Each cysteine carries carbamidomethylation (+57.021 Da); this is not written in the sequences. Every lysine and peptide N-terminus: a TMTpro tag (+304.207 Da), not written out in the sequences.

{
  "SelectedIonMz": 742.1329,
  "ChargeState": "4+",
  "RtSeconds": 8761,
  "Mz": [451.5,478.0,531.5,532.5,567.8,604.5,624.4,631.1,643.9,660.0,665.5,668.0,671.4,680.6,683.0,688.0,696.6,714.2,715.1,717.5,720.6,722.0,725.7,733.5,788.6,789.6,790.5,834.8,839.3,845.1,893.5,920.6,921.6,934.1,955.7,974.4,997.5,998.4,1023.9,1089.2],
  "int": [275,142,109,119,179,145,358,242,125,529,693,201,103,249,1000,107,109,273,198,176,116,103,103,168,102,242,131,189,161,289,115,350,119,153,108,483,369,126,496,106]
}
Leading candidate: LLLNGFDDVHFLGSNVMEEQDLR (good)
Molecular formula: C125[13C]7H206N32[15N]2O41S; Precursor error: +1.6 ppm; Taxon: Homo sapiens; Stretches of unproven order: L1-F11, G13-N15, E18-R23
Peak assignments:
- 789.6: y6+
- 920.6: y7+
- 788.6: b11++
- 845.1: b12++
- 974.4: b15++
- 1023.9: b16++
- 1089.2: b17++
- 531.5: y4+ or b2+
- 790.5: y6+ isotope
- 921.6: y7+ isotope

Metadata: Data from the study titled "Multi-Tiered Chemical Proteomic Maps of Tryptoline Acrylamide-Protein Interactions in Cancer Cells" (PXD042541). Sample organism: Homo sapiens. Human cancer cells treated with alkynylated stereoprobes; labelled proteins enriched and analysed by multiplexed chemoproteomic LC-MS/MS on Orbitrap Fusion/Eclipse. The sample: strain: Ramos; material: cells. Enzyme: trypsin. The fragmentation method was CID. MS2 resolution: low (0.5 m/z tolerance).